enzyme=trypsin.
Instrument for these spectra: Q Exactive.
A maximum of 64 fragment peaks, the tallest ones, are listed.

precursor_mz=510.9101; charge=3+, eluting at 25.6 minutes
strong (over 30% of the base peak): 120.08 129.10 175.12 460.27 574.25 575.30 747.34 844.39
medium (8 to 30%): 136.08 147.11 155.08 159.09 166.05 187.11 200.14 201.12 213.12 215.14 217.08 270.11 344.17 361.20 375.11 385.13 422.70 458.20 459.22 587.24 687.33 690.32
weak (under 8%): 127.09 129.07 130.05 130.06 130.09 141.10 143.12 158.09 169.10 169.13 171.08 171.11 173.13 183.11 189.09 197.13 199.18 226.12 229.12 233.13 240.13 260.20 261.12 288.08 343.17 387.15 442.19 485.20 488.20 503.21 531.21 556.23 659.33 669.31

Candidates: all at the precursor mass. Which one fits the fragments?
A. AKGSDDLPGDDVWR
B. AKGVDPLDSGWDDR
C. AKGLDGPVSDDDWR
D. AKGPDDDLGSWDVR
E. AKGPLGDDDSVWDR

Option A. Per candidate, the matched b and y ions number 12 for A, 2 for B, 3 for C, 3 for D and 3 for E.

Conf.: 0.99
Fragment annotation:
120.08	b3-18(2+)
127.09	internal PG-28
155.08	internal PG
158.09	y1-17
159.09	immonium W
175.12	y1
183.11	b2-17
200.14	b2
201.12	internal DL-28
229.12	internal DL
240.13	b3-17
270.11	internal PGD
288.08	internal GDD
344.17	b7(2+)
361.20	y2
375.11	internal GSDD
385.13	internal PGDD
387.15	internal GDDV
422.70	y7(2+)
442.19	b5-17
459.22	b5
460.27	y3
556.23	b6-18
574.25	b6
659.33	a7
669.31	b7-18
687.33	b7
690.32	y5
747.34	y6
844.39	y7